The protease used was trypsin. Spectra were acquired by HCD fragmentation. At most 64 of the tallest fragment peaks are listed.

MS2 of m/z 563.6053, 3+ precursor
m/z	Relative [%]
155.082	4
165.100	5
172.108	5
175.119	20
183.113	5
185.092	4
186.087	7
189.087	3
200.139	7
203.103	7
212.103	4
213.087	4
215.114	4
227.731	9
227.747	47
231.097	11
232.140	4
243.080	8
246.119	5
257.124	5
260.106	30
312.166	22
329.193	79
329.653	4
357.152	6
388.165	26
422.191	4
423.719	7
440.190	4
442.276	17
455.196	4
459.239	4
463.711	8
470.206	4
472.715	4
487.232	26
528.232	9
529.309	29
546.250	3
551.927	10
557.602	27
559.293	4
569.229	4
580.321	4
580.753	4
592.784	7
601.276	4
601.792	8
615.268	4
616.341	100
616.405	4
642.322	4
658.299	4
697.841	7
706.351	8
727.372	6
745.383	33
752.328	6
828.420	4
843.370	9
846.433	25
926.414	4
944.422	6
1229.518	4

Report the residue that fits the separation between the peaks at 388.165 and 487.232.
The residue mass of valine (V) is 99.068, which matches the gap of 99.067.

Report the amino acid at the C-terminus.
R, arginine.

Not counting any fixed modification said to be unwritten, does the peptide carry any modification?
Negative.

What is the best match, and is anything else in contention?
MQQVGGGGQTESSLPGR
Confidence in the match: 0.99

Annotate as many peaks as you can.
- internal PG, 155.082
- y3^2+, 165.100
- y1, 175.119
- internal GQ, 186.087
- internal TE-CO, 203.103
- internal TE-H2O, 213.087
- y2-NH3, 215.114
- internal TE, 231.097
- y2, 232.140
- b2-NH3, 243.080
- internal QQ, 257.124
- b2, 260.106
- y3-NH3, 312.166
- y3, 329.193
- b3, 388.165
- y8^2+, 423.719
- y4, 442.276
- a4, 459.239
- b4-NH3, 470.206
- b4, 487.232
- y5, 529.309
- precursor-H2O^3+, 557.602
- y13-H2O^2+, 592.784
- b6, 601.276
- y13^2+, 601.792
- y6, 616.341
- y14-H2O^2+, 642.322
- b7, 658.299
- y15-H2O^2+, 706.351
- y7-H2O, 727.372
- y7, 745.383
- y8-H2O, 828.420
- b9, 843.370
- y8, 846.433
- b10-H2O, 926.414
- b10, 944.422
- b13-H2O, 1229.518

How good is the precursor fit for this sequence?
From the calculated m/z, 563.6055, an error of -0.4 ppm follows.

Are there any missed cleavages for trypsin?
It has none.

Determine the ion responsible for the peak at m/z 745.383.
The peak at m/z 745.383 is the ion y7, which here means the last 7 residues (ESSLPGR), charge 1+.

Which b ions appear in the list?
b2, b3, b4, b6, b7, b9 and b10.